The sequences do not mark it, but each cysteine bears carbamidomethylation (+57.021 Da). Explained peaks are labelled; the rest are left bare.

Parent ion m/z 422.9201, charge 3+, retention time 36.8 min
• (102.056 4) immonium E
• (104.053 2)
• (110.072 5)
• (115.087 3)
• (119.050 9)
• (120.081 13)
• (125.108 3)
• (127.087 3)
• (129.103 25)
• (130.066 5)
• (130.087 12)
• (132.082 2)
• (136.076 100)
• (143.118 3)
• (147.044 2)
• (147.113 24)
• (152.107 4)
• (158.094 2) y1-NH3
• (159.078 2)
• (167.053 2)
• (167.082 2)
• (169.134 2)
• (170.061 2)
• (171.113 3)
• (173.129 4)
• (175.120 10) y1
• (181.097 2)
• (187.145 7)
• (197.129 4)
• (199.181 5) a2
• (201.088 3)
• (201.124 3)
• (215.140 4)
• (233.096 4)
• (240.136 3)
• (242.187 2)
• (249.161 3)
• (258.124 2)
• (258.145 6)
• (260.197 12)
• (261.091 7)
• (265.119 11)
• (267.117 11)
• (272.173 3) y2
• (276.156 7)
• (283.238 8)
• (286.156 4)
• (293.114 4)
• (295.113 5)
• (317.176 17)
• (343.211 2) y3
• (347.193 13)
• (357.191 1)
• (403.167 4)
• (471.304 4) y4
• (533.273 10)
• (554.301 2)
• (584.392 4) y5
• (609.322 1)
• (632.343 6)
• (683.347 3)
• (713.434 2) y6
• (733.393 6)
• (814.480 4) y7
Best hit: LLEPTELKAPR (prob. 90%)
Mods: none
Molecular formula: C57H99N15O17
Calculated mass: 1265.7343 Da
Mass error: +3.3 ppm
Cleavages seen: 7 of 10
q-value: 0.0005
Protein match: Methionine--tRNA ligase (metG, A0AA87NRE7)
Protein positions: 161-171
Stretches of unproven order: L1-P4
Probable second peptide in the scan: LTVWAEK, 2+, precursor 423.74. Ions: y1 (147.113), b2 (215.140), y2 (276.156), y3 (347.193), y4 (533.273), y5 (632.343), y6 (733.393)

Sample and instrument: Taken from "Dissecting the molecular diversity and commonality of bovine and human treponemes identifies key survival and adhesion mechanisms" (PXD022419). Recorded for this sample: material: cell pellet. The sample was digested using trypsin. The instrument used was Q Exactive.